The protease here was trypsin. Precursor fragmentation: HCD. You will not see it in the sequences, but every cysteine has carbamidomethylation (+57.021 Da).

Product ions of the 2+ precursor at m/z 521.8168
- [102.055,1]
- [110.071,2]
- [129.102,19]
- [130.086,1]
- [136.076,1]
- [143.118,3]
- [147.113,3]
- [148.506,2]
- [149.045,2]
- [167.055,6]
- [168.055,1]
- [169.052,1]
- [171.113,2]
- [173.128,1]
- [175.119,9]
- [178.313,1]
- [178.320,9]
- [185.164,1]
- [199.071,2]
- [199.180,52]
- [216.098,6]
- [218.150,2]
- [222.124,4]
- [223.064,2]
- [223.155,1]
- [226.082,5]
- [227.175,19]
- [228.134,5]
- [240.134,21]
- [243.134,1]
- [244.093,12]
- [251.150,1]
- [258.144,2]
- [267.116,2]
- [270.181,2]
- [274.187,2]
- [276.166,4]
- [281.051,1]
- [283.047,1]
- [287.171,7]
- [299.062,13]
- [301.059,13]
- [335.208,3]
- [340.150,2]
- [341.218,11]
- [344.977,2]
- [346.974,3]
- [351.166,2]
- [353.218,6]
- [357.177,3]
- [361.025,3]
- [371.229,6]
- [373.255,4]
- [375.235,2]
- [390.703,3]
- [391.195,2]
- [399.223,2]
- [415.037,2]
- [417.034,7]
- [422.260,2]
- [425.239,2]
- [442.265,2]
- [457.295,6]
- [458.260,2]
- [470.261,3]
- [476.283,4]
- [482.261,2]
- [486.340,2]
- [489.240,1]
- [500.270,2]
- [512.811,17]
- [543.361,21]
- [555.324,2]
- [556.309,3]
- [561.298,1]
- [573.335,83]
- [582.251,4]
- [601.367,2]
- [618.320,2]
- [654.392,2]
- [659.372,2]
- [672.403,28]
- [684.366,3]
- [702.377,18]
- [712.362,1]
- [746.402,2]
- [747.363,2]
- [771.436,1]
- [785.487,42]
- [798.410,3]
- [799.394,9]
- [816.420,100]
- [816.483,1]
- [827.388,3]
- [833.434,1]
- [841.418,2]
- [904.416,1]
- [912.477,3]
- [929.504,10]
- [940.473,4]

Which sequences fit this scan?
EKLEGLVVR
Confidence: 0.99

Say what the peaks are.
a1+ 102.055 | y1+ 175.119 | b2-H2O+ 240.134 | b2+ 258.144 | int. GLV 270.181 | y2+ 274.187 | b3-H2O+ 353.218 | b3+ 371.229 | y3+ 373.255 | int. EGLV 399.223 | y8++ 457.295 | b4-H2O+ 482.261 | y4+ 486.340 | b4+ 500.270 | precursor-H2O++ 512.811 | y5+ 543.361 | y6-H2O+ 654.392 | y6+ 672.403 | y7+ 785.487

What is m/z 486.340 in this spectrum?
mz=486.340; ion=y4+; description=the last 4 residues (LVVR), charge 1+

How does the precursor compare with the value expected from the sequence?
Taking 521.8164 as the calculated m/z, the error equals +0.8 ppm.

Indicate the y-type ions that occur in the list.
y1, y2, y3, y4, y5, y6, y7 and y8.